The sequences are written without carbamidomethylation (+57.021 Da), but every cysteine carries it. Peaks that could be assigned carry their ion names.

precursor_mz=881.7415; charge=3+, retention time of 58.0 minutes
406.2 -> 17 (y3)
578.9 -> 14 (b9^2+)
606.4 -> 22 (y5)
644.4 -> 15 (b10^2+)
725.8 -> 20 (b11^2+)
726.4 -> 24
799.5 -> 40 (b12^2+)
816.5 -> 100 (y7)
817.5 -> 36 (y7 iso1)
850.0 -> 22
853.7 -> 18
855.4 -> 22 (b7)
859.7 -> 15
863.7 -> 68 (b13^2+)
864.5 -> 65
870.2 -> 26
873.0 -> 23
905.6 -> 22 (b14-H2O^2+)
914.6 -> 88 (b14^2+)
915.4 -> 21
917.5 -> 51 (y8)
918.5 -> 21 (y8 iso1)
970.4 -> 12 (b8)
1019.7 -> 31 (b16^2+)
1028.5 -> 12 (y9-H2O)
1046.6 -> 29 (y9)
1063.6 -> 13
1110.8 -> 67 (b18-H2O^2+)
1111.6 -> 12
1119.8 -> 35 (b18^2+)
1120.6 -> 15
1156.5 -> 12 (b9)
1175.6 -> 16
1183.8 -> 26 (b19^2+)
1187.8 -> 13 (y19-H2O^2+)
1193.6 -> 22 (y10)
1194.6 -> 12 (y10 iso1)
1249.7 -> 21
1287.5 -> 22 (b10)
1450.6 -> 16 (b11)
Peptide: NHPDFMIDWMYFETPLSIQMK (confident)
Modifications: none
Monoisotopic mass: 2642.2008 Da
Precursor mass error: +0.7 ppm

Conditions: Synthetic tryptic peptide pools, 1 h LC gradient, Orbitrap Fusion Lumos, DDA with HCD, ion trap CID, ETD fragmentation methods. Recorded for this sample: run type: standard; material: synthetic tryptic peptide pool. The technique used to fragment the peptides was CID. MS2 resolution: low (0.5 m/z tolerance). Origin: chemical peptide synthesis.